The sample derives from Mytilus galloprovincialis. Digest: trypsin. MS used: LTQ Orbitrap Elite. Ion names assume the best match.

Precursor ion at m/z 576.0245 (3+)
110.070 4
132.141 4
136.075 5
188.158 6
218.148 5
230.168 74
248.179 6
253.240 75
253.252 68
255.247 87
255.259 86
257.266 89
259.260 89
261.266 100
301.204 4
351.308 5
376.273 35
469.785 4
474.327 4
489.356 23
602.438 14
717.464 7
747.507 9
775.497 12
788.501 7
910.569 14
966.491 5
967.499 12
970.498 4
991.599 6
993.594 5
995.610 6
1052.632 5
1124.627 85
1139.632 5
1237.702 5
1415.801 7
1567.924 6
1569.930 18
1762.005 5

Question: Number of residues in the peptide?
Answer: It contains 9 residues.

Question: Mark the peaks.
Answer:
136.08 → immonium Y
230.17 → intact tag
376.27 → y1
469.79 → b4^2+
489.36 → y2
602.44 → y3
717.46 → y4
747.51 → a3
775.50 → b3
788.50 → y5
1124.63 → b6
1139.63 → y8
1237.70 → b7

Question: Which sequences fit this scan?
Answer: [TMT6plex]-K[TMT6plex]TSYADILK[TMT6plex]
Certainty: very high
Other candidates: none in contention

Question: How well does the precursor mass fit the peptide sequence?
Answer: theoretical_mz=576.0288; error=-7.4 ppm.

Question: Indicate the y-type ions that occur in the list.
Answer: y1, y2, y3, y4, y5 and y8.

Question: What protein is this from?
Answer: peptide-methionine (S)-S-oxide reductase (AM593_08106, A0A409V7B3), residues 359 to 367 (not unique: other genes encoding it, 2).

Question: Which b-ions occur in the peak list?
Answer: b3, b4, b6 and b7.